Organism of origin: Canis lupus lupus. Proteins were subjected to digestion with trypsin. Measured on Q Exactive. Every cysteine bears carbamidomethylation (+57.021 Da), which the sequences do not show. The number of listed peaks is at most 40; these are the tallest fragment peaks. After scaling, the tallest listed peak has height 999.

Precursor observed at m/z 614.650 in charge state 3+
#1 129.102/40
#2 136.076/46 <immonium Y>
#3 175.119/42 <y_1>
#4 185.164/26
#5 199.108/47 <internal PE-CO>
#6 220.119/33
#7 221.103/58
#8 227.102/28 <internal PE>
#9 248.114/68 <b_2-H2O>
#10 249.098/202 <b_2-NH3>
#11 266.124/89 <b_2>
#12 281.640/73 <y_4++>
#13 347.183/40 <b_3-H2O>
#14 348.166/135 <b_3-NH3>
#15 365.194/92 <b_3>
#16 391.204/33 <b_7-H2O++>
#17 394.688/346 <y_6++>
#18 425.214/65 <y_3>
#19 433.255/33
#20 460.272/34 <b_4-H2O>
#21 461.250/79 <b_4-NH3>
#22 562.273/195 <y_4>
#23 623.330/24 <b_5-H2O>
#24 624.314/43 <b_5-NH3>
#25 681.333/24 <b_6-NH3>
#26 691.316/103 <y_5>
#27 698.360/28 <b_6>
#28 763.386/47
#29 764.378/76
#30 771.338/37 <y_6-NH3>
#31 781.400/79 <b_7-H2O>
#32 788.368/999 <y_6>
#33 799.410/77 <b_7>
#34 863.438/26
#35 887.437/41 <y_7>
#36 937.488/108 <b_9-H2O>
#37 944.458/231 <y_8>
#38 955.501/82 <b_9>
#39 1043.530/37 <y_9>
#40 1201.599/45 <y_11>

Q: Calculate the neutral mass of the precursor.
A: 1840.928 Da, the result of (m/z minus 1.00728) times 3.

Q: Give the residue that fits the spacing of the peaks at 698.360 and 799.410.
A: Subtraction gives 101.050, which matches the residue mass of threonine (T) (101.048).

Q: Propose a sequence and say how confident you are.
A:
1. QHVIYGTVGVPEHSYR: 0.99